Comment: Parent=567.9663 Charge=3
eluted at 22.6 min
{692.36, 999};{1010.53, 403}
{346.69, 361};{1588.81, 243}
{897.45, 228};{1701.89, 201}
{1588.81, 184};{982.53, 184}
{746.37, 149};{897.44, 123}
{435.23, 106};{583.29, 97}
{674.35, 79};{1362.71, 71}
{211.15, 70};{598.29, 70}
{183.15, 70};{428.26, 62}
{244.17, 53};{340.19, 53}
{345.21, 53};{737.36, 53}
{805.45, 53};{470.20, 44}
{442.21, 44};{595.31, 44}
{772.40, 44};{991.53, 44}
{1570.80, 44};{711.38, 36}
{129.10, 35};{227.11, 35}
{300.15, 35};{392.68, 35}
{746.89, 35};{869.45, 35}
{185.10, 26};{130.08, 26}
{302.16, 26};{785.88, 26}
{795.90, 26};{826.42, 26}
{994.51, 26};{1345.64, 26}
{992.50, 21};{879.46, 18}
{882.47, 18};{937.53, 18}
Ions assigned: y2 at 244.17, y3 at 345.21, y5 at 595.31, y6 at 692.36, y6++ at 346.69, y7 at 805.45, y9 at 991.53, y12 at 1362.71, y13++ at 746.37, y14 at 1588.81, b2 at 211.15, b5 at 583.29, b6 at 711.38, b7 at 826.42, b8 at 897.45, b9 at 1010.53, y1-H2O at 129.10, y6-H2O at 674.35, y13-H2O++ at 737.36, y14-H2O at 1570.80, a2 at 183.15, a8 at 869.45, precursor at 1701.89, internal DAL at 300.15
Putative peptide: LPEGWKDALPSYTPK, probability 99%
Formula: C80H120N18O23; Calculated monoisotopic mass: 1700.8774 Da; Share of listed intensity explained: 72%; Bond coverage: 11 of 14; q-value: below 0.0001

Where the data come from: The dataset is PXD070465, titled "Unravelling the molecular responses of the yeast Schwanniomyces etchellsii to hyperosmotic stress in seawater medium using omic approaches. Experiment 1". Sample details: organism: Schwanniomyces etchellsii; strain: CECT 11406; material: yeast cells. Enzyme: trypsin. Instrument | TripleTOF 6600+.